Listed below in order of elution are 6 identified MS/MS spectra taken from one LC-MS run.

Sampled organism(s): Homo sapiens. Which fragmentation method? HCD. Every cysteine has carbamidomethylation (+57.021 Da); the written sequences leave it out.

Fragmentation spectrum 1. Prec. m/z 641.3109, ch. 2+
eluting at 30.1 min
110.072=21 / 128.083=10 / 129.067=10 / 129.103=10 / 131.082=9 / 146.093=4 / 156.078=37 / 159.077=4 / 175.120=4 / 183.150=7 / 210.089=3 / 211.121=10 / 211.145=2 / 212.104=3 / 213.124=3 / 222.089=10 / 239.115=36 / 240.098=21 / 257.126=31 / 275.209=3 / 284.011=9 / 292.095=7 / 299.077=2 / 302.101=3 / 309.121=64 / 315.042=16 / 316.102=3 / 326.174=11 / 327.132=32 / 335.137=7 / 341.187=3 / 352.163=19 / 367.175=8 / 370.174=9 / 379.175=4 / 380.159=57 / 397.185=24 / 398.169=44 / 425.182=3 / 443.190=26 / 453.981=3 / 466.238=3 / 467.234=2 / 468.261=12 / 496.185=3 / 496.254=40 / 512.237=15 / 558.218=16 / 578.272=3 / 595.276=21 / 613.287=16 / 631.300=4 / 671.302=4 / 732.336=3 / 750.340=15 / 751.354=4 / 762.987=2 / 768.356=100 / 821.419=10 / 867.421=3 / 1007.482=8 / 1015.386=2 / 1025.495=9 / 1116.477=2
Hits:
1) QQSAVPLDGETH 0.99
Calculated mass: 1280.5997 Da | Precursor mass error: +5.9 ppm | Cleavages seen: 8 of 11 | Precursor neutral mass: 1280.607 Da
Fragment assignments: 768.356 y7, 398.169 b4-NH3, 496.254 b5-H2O, 156.078 y1, 239.115 b2-H2O, 327.132 b3-NH3, 257.126 b2, 443.190 y4, 397.185 b4-H2O, 240.098 b2-NH3, 110.072 H immonium, 558.218 y5, 613.287 internal PLDGET, 750.340 y7-H2O, 512.237 internal PLDGE, 326.174 internal PLD, 821.419 b8-H2O, 1025.495 b10, 131.082 internal SA-CO, 1007.482 b10-H2O, 183.150 internal PL-CO, 159.077 internal SA, 671.302 y6, 867.421 y8, 302.101 internal DGE, 425.182 y4-H2O, 211.145 internal PL

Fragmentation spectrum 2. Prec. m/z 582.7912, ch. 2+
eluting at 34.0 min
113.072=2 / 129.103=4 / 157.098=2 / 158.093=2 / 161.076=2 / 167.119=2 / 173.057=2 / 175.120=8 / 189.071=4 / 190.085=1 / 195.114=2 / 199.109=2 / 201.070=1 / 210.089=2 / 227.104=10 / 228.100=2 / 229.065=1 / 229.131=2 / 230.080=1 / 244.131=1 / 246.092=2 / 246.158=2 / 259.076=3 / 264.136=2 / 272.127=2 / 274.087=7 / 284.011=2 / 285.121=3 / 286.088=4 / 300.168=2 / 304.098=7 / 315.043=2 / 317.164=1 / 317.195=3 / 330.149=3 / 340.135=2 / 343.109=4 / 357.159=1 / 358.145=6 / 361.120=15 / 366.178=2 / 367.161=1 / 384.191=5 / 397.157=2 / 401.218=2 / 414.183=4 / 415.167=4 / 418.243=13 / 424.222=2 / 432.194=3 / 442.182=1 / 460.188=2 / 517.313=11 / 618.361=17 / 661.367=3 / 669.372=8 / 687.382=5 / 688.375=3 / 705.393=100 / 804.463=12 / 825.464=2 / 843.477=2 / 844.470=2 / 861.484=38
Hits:
1) DGMGVSTVTAAR 0.99
Calculated mass: 1163.5605 Da | Precursor mass error: +6.3 ppm | Cleavages seen: 10 of 11 | Precursor neutral mass: 1163.568 Da
Fragment assignments: 705.393 y7, 861.484 y9, 618.361 y6, 361.120 b4, 418.243 y4, 804.463 y8, 517.313 y5, 175.120 y1, 304.098 b3, 687.382 y7-H2O, 343.109 b4-H2O, 189.071 internal GM, 129.103 internal GV-CO, 286.088 b3-H2O, 317.195 y3, 432.194 a5, 300.168 y3-NH3, 173.057 b2, 460.188 b5, 246.158 y2, 401.218 y4-NH3, 843.477 y9-H2O, 229.131 y2-NH3, 158.093 y1-NH3, 246.092 internal GMG, 157.098 internal GV, 161.076 internal GM-CO, 244.131 internal GVS, 442.182 b5-H2O

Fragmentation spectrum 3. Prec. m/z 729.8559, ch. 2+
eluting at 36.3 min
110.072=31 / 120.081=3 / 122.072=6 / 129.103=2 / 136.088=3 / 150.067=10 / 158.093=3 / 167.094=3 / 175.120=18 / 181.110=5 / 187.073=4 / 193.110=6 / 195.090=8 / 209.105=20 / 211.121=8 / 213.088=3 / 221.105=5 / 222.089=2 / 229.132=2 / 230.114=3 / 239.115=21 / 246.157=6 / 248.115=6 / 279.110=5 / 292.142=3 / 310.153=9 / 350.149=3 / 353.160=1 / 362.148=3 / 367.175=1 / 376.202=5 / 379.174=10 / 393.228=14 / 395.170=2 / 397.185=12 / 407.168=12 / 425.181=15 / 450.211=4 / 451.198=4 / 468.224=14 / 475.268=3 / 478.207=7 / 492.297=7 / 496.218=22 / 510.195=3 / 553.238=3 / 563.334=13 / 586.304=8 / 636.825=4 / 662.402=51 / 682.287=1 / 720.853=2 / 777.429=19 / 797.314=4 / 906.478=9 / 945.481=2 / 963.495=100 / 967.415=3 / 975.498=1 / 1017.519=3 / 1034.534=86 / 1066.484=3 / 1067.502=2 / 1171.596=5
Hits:
1) GETHAGEDVAVFAR 0.99
Calculated mass: 1457.6899 Da | Precursor mass error: +5.0 ppm | Cleavages seen: 12 of 13 | Precursor neutral mass: 1457.697 Da
Fragment assignments: 963.495 y9, 1034.534 y10, 662.402 y6, 110.072 H immonium, 496.218 b5, 239.115 internal TH, 209.105 internal HA, 777.429 y7, 175.120 y1, 425.181 b4, 468.224 a5, 393.228 y3, 563.334 y5, 397.185 a4, 407.168 b4-H2O, 906.478 y8, 310.153 internal THA, 211.121 internal TH-CO, 586.304 y11 2+, 492.297 y4, 478.207 b5-H2O, 246.157 y2, 1171.596 y11, 376.202 y3-NH3, 181.110 internal HA-CO, 221.105 internal TH-H2O, 187.073 b2, 636.825 y12 2+, 797.314 b8, 120.081 F immonium, 967.415 b10, 1066.484 b11, 158.093 y1-NH3, 292.142 internal THA-H2O, 475.268 y4-NH3, 553.238 b6, 229.132 y2-NH3, 945.481 y9-H2O, 395.170 internal HAGE, 720.853 parent-H2O 2+, 682.287 b7, 367.175 internal THAG

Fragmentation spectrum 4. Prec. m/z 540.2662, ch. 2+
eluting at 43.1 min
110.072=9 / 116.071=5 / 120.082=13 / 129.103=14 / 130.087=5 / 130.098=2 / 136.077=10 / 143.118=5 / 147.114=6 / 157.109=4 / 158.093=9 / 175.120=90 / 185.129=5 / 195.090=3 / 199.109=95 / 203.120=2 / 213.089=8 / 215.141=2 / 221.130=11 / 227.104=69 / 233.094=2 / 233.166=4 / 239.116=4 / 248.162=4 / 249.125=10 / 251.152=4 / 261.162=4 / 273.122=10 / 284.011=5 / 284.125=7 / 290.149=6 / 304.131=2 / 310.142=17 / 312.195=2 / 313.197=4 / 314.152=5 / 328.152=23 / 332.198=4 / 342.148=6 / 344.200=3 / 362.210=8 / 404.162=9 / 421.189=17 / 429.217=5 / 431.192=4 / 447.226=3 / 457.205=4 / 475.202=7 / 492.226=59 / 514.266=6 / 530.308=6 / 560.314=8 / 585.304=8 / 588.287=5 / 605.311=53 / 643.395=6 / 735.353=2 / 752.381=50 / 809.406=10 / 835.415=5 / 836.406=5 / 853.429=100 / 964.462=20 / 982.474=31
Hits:
1) PETFLAMDR 0.99
Calculated mass: 1078.5117 Da | Precursor mass error: +5.7 ppm | Cleavages seen: 8 of 8 | Precursor neutral mass: 1078.518 Da
Fragment assignments: 853.429 y7, 199.109 a2, 175.120 y1, 227.104 b2, 492.226 y4, 605.311 y5, 752.381 y6, 982.474 y8, 328.152 b3, 964.462 y8-H2O, 310.142 b3-H2O, 421.189 y3, 120.082 F immonium, 221.130 internal TF-CO, 273.122 y2-NH3, 249.125 internal TF, 158.093 y1-NH3, 404.162 y3-NH3, 362.210 internal TFL, 475.202 y4-NH3, 290.149 y2, 588.287 y5-NH3, 836.406 y7-NH3, 185.129 internal LA, 835.415 y7-H2O, 233.166 internal FL-CO, 157.109 y1-H2O, 332.198 internal FLA, 261.162 internal FL, 344.200 internal TFL-H2O, 735.353 y6-NH3

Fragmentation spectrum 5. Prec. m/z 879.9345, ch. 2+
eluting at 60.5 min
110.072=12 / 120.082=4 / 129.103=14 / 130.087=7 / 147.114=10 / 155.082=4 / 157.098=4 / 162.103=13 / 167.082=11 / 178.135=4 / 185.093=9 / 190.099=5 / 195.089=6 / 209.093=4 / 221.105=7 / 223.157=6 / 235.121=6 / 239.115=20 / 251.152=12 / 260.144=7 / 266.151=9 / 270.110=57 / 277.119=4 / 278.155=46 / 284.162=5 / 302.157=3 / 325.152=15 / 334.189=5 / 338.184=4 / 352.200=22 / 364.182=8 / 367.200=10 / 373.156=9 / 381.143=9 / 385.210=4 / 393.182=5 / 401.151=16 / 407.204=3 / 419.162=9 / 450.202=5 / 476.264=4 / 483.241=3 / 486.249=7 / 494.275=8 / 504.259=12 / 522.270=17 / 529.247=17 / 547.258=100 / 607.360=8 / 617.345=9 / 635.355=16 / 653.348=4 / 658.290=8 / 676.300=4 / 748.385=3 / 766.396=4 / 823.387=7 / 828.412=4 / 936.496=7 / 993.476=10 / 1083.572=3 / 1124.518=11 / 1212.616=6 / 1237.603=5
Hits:
1) PSVTHLMGLFEPGDMK 0.99
Calculated mass: 1757.8481 Da | Precursor mass error: +3.6 ppm | Cleavages seen: 13 of 15 | Precursor neutral mass: 1757.854 Da
Fragment assignments: 547.258 y5, 270.110 internal PGD, 278.155 y2, 352.200 internal THL, 239.115 internal TH, 522.270 b5, 529.247 y5-H2O, 401.151 internal PGDM, 635.355 b6, 129.103 y1-H2O, 504.259 b5-H2O, 110.072 H immonium, 251.152 internal HL, 167.082 b2-H2O, 1124.518 y10, 993.476 y9, 367.200 b4-H2O, 147.114 y1, 266.151 b3-H2O, 185.093 b2, 617.345 b6-H2O, 494.275 a5, 658.290 y6-H2O, 607.360 a6, 936.496 b9, 130.087 y1-NH3, 260.144 y2-H2O, 221.105 internal TH-H2O, 1212.616 b11, 223.157 internal HL-CO, 1237.603 y11, 393.182 y3, 450.202 y4, 334.189 internal THL-H2O, 284.162 b3, 385.210 b4, 157.098 a2, 766.396 b7, 120.082 F immonium, 277.119 internal FE, 676.300 y6, 155.082 internal PG, 338.184 internal VTH, 483.241 internal THLM, 748.385 b7-H2O, 1083.572 b10, 302.157 internal LMG

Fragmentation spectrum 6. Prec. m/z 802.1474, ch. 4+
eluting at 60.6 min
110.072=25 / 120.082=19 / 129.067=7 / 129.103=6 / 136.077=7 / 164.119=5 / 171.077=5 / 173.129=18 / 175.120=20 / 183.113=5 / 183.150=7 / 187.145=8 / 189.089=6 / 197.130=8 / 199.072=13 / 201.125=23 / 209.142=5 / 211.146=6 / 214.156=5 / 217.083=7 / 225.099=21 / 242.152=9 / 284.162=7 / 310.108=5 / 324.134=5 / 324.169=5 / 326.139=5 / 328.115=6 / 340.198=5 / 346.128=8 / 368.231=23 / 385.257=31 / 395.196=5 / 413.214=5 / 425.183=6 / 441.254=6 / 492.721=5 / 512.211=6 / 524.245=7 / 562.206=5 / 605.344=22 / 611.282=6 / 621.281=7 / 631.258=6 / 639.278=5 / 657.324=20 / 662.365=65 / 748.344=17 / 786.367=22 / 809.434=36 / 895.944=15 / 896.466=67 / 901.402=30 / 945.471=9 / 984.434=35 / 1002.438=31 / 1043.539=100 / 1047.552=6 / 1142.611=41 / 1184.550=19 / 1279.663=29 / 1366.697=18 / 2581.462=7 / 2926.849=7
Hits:
1) [+42.0106]-GQLTSEEDTLSLVTADHSHVFSFGGYPLR 0.90
Calculated mass: 3204.5364 Da | Precursor mass error: +7.5 ppm | Cleavages seen: 12 of 28 | Precursor neutral mass: 3204.560 Da
Fragment assignments: 1043.539 y9, 896.466 y8, 662.365 y6, 1142.611 y10, 809.434 y7, 385.257 y3, 1279.663 y11, 110.072 H immonium, 368.231 y3-NH3, 201.125 internal LS, 605.344 y5, 225.099 internal HS, 175.120 y1, 120.082 F immonium, 1366.697 y12, 173.129 internal LS-CO, 895.944 y16 2+, 199.072 internal SE-H2O, 945.471 y17 2+, 242.152 internal QL, 346.128 internal SEE, 217.083 internal SE, 136.077 Y immonium, 183.150 internal PL-CO, 211.146 internal PL, 328.115 internal SEE-H2O, 189.089 internal TS, 425.183 internal TADH, 171.077 internal TS-H2O, 214.156 internal QL-CO, 324.134 internal ADH, 183.113 internal LS-H2O, 324.169 internal SHV